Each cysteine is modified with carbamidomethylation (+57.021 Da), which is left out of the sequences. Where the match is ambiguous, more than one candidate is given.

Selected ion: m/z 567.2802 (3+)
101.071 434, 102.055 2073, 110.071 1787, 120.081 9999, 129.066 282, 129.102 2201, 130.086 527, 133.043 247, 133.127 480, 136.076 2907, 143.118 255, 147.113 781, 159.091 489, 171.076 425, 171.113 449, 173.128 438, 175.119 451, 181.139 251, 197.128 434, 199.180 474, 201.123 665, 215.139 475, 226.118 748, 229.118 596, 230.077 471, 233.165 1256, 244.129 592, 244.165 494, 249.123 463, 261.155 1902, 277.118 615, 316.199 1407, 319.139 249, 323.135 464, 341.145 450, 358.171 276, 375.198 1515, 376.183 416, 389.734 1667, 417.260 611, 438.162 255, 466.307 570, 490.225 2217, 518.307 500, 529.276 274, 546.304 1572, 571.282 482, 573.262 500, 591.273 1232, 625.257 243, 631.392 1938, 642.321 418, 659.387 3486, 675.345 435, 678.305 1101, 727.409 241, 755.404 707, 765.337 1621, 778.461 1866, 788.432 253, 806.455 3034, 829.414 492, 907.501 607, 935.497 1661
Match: FIRELFESSTN[Deamidated]NNK
Match confidence: weak
Alternatives: FIRELFESSTNN[Deamidated]NK - weak
The peaks do not settle the modification site.
Protein: Unconventional myosin-VI (MYO6, Q9UM54)
Residues: 616-629
Measured neutral mass: 1698.819 Da
Fragment assignments (top candidate):
- E immonium, 102.055
- F immonium, 120.081
- y(1)-H2O, 129.102
- y(1)-NH3, 130.086
- y(1), 147.113
- internal N[Deamidated]N, 230.077
- a(2), 233.165
- y(2)-NH3, 244.129
- internal FE-CO, 249.123
- internal FE, 277.118
- y(3)-NH3, 358.171
- y(3), 375.198
- b(3), 417.260
- y(4), 490.225
- a(4), 518.307
- b(4)-NH3, 529.276
- b(4), 546.304
- y(5)-H2O, 573.262
- y(5), 591.273
- a(5), 631.392
- b(5), 659.387
- y(6), 678.305
- y(7), 765.337
- a(6), 778.461
- b(6), 806.455
- a(7), 907.501
- b(7), 935.497

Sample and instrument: The origin of the sample is Homo sapiens. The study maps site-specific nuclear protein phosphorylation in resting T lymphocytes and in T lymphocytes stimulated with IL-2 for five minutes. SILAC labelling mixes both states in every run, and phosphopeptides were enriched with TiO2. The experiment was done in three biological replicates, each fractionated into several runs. Sample details: material: T lymphocyte nuclei; silac mix: resting vs IL-2 stimulated 5 min. The peptides result from digestion with trypsin. Fragmentation used: HCD.